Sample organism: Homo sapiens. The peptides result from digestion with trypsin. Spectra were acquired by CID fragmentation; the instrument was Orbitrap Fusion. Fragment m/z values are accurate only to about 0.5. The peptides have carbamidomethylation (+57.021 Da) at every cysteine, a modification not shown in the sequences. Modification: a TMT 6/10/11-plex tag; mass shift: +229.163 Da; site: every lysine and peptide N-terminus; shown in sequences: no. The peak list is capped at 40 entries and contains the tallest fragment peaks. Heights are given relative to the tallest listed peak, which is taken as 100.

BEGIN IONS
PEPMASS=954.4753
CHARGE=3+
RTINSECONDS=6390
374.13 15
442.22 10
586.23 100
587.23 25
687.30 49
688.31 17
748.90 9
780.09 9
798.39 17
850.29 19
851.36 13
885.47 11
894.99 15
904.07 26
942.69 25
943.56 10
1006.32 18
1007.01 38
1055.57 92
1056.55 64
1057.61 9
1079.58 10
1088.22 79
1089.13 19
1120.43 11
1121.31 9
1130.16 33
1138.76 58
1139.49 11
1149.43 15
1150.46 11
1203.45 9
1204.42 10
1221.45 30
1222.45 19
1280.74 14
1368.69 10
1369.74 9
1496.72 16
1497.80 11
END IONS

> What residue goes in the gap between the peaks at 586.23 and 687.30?
Peak-to-peak difference 101.07; matches threonine (T), residue mass 101.05.

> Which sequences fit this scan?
{"VIQEVSGLPSEGASEGNQYTPDAQR": "99%"}

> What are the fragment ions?
374.13  y3
586.23  y5
687.30  y6
850.29  y7
1149.43  y10
904.07  y17++
442.22  b2
798.39  b5
885.47  b6
1055.57  b8
1368.69  b11
1496.72  b13
748.90  b13++
942.69  b17++
1006.32  b18++
1088.22  b19++
1138.76  b20++
894.99  y17-H2O++
587.23  y5 M+1
688.31  y6 M+1
851.36  y7 M+1
1056.55  b8 M+1
1150.46  y10 M+1
1369.74  b11 M+1
1497.80  b13 M+1

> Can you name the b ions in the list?
b2, b5, b6, b8, b11, b13, b17, b18, b19 and b20.

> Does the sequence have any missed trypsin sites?
No site was missed.

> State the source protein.
Actin filament-associated protein 1-like 2 (AFAP1L2, Q8N4X5), residues 265 to 289.

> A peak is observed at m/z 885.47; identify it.
m/z 885.47 is due to b6, that is, the first 6 residues (VIQEVS), charge 1+.